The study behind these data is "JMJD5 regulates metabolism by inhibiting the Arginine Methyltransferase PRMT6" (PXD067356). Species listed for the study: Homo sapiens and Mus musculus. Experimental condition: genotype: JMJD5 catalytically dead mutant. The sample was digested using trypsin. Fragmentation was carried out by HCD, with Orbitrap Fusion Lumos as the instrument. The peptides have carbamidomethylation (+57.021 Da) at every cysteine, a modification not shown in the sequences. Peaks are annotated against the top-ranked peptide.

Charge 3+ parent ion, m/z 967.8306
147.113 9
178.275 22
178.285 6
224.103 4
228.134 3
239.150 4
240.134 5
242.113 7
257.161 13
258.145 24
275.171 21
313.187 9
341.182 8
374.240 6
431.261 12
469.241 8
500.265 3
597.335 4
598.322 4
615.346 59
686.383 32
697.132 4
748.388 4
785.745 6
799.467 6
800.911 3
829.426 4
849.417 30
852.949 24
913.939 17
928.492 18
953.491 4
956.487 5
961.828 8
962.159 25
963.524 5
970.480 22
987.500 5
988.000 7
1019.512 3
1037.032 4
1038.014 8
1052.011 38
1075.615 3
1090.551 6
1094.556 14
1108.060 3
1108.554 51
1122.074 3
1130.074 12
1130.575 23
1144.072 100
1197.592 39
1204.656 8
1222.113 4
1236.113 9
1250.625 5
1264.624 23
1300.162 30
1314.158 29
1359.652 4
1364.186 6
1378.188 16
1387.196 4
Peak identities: 147.113 -> y1, 275.171 -> y2, 374.240 -> y3, 431.261 -> y4, 615.346 -> y6, 686.383 -> y7, 799.467 -> y8, 1075.615 -> y10, 1204.656 -> y11, 852.949 -> y16++, 987.500 -> y19++, 1037.032 -> y20++, 500.265 -> b4, 829.426 -> b7, 928.492 -> b8, 1197.592 -> b11, 748.388 -> b14++, 849.417 -> b16++, 913.939 -> b17++, 970.480 -> b18++, 1052.011 -> b19++, 1108.554 -> b20++, 1144.072 -> b21++, 1236.113 -> b23++, 1264.624 -> b24++, 1314.158 -> b25++, 1378.188 -> b26++, 257.161 -> y2-H2O, 258.145 -> y2-NH3, 597.335 -> y6-H2O, 598.322 -> y6-NH3, 1250.625 -> b12-H2O, 961.828 -> parent-H2O+++, 962.159 -> parent-NH3+++, 224.103 -> internal PSG-H2O, 228.134 -> internal VQ, 242.113 -> internal PSG, 341.182 -> internal PSGV, 469.241 -> internal PSGVQ, 988.000 -> y19++ M+1
Best match: (+42.01)-MLGRETVVPGDAARSDEIYIAPSGVQK (confident, 99%)
Precursor mass error: -0.1 ppm
Share of listed intensity explained: 79%
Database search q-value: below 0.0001
Source protein: Isoform 2 of Methylthioribulose-1-phosphate dehydratase (APIP, Q96GX9-3)
Location: 1-27
Species: Homo sapiens
Measured neutral mass: 2900.470 Da